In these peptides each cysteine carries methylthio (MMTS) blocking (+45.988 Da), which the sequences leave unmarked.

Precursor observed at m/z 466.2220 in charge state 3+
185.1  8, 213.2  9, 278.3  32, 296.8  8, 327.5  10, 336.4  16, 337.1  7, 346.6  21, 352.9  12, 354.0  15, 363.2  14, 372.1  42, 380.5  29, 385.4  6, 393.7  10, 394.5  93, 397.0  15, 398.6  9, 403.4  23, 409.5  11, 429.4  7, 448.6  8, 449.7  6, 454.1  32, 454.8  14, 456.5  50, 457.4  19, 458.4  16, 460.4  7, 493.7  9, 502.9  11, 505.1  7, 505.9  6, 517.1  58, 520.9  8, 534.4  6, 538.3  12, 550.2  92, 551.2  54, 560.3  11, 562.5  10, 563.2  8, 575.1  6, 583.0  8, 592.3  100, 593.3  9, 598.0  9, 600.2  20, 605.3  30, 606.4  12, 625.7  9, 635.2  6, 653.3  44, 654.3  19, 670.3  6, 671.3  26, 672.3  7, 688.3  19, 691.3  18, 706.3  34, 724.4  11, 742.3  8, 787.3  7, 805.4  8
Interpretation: RFDDATVQADMK
Match confidence: 99%
Close rivals: -
Formula: C58H93N17O21S
Share of listed intensity explained: 28%
Bond coverage: 6 of 11
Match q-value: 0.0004
Fragment annotation:
ion	m/z
y(2)	278.3
y(5)^2+	296.8
y(7)^2+	397.0
b(7)^2+	403.4
b(9)-18^2+	493.7
b(9)^2+	502.9
b(4)	534.4
b(10)^2+	560.3
y(5)	592.3
y(5) M+1	593.3
b(5)	605.3
b(5) M+1	606.4
b(6)-18	688.3
y(6)	691.3
b(6)	706.3
b(7)-18	787.3
b(7)	805.4

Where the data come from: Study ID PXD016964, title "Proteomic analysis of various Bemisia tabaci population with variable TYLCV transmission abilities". Source organism: Bemisia tabaci. The proteins had been digested by trypsin. Instrument for these spectra: LTQ Orbitrap Velos. Fragment m/z values are accurate only to about 0.5.